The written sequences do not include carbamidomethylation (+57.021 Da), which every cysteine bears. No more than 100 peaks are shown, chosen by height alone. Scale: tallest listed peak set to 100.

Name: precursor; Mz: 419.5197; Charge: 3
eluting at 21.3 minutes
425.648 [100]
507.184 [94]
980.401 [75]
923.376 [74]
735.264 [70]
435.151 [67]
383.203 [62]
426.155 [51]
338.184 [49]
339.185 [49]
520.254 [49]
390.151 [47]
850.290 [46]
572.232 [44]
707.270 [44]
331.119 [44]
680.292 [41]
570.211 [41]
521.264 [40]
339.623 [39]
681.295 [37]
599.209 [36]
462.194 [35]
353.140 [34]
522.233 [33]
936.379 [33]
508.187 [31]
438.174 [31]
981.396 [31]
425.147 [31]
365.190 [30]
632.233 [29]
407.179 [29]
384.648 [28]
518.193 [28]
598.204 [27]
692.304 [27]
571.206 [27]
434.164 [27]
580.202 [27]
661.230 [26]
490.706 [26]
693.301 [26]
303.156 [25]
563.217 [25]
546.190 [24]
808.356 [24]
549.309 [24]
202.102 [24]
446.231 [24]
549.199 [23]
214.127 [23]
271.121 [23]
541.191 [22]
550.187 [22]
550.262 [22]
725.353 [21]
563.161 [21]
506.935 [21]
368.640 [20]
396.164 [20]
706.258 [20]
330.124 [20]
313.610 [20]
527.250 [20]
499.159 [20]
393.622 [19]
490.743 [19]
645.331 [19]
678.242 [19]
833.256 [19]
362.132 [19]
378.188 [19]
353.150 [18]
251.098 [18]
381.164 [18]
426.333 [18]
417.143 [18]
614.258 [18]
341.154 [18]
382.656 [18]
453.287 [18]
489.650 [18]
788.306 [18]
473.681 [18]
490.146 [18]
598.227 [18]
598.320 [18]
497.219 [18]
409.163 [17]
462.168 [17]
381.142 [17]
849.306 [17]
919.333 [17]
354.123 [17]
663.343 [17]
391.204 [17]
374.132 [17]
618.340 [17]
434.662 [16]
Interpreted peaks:
383.203,y3+
520.254,y4+
680.292,y5+
808.356,y6+
923.376,y7+
462.194,y7++
980.401,y8+
490.706,y8++
572.232,y9++
365.190,y3-H2O+
396.164,y6-NH3++
981.396,y8+ 13C
Peptide candidates:
- LYGDQCHHNL, 99%
Monoisotopic mass: 1255.5404 Da
Mass error: -2.5 ppm
Intensity explained: 17%
Cleavages seen: 7 of 9
Source protein: Glucagon receptor (GCGR, P47871)
Organism: Homo sapiens
Observed mass: 1255.537 Da

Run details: The sample originates from Homo sapiens. Recorded for this sample: strain: FreeStyle 293-F; material: cells; treatment: glucagon (1-29); dose: 1 µM; time: 10 min. enzyme=trypsin.